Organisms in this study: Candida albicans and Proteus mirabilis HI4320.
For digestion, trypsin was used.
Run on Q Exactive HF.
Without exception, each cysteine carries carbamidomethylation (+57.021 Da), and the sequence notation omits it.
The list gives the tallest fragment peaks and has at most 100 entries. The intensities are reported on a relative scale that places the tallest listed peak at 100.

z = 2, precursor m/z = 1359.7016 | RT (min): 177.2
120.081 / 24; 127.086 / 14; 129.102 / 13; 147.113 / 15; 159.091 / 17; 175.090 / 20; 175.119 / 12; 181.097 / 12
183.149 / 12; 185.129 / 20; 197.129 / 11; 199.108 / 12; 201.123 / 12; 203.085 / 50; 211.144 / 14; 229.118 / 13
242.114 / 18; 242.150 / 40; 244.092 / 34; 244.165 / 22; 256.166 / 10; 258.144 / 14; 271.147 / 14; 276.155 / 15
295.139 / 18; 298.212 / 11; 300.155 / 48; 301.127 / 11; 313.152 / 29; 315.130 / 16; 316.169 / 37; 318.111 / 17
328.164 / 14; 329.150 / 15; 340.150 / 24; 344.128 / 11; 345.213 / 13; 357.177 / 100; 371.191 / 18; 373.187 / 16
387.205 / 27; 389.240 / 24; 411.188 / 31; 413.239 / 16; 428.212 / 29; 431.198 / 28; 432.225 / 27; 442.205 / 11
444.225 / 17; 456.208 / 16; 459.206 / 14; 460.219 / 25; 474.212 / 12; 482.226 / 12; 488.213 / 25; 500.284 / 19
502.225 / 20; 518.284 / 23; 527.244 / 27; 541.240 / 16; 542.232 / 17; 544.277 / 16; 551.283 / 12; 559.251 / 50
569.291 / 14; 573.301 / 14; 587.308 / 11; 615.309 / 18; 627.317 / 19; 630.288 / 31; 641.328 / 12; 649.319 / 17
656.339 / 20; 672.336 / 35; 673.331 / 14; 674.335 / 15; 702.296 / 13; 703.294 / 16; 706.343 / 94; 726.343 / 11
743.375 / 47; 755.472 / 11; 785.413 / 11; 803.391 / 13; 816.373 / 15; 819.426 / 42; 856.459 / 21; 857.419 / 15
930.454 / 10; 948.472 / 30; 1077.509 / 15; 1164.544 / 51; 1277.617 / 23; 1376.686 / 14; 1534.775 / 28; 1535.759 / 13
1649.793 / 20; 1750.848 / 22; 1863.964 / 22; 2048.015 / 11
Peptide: AMLQDIAILTNGTVISEEIGMELEK (confidence 99%)
Formula: C117H200N28O41S2 | Monoisotopic mass: 2717.3867 Da | Matched intensity: 49% | Bonds covered: 20 of 24 | Protein: Chaperonin GroEL (groEL, B4EXE2) | Location: 287-311 | Stretches of unproven order: A1-M2, L9-N11, G12-T13
Fragment matches: 129.102 y(1)-H2O | 147.113 y(1) | 175.090 a(2) | 203.085 b(2) | 258.144 y(2)-H2O | 276.155 y(2) | 298.212 int. IAI | 300.155 int. DIA | 316.169 b(3) | 318.111 int. GME | 357.177 int. LQD | 373.187 int. MLQ | 389.240 y(3) | 413.239 int. DIAI | 428.212 int. QDIA | 431.198 int. EIGM | 444.225 b(4) | 459.206 int. ISEE | 488.213 int. MLQD | 518.284 y(4) | 541.240 b(5)-H2O | 542.232 b(5)-NH3 | 559.251 b(5) | 649.319 y(5) | 672.336 b(6) | 706.343 y(6) | 726.343 b(7)-NH3 | 743.375 b(7) | 819.426 y(7) | 856.459 b(8) | 930.454 y(8)-H2O | 948.472 y(8) | 1077.509 y(9) | 1164.544 y(10) | 1277.617 y(11) | 1376.686 y(12) | 1534.775 y(14)